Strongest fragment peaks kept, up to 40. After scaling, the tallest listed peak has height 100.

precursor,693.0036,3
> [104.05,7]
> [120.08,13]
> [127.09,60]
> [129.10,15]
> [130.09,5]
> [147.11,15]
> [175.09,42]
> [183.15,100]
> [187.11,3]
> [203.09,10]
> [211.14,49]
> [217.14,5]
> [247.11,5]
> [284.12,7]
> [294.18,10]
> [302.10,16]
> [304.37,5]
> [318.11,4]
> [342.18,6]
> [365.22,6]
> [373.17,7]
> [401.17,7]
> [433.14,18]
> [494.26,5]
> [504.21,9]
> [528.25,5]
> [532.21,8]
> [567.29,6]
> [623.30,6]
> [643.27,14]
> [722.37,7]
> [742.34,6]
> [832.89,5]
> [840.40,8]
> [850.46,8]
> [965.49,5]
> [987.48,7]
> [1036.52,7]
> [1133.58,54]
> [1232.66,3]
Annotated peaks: y(1) at 147.11, y(2) at 294.18, y(3) at 365.22, y(4) at 494.26, y(5) at 623.30, y(6) at 722.37, y(7) at 850.46, y(8) at 965.49, y(9) at 1036.52, y(10) at 1133.58, y(10) 2+ at 567.29, y(11) at 1232.66, y(15) 2+ at 832.89, b(2) at 203.09, y(1)-H2O at 129.10, y(1)-NH3 at 130.09, a(2) at 175.09, int(PAD) at 284.12, int(GED) at 302.10, int(MGE) at 318.11, int(MPI) at 342.18, int(GEDV) at 401.17, int(MGED) at 433.14, int(PIMGE) at 528.25, int(PIMGED) at 643.27, immonium M at 104.05, immonium F at 120.08
Peptide: AMPIMGEDVPADKVEEAFK
Conf.: very high, 99%
Monoisotopic mass: 2075.9908 Da; Share of listed intensity explained: 53%; Observed mass: 2075.989 Da; Order not fixed by the main ion series: A1-M2, P3-I4, M5-D8

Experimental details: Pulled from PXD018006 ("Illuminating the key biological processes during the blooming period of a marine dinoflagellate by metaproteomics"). Origin (species): Prorocentrum donghaiense. Sample conditions: material: cells (field phytoplankton); setting: coastal sea, dinoflagellate bloom area; extract: tryptic peptides, high-pH reversed-phase fraction. The protease here was trypsin. MS instrument: Q Exactive HF | fragmentation: HCD.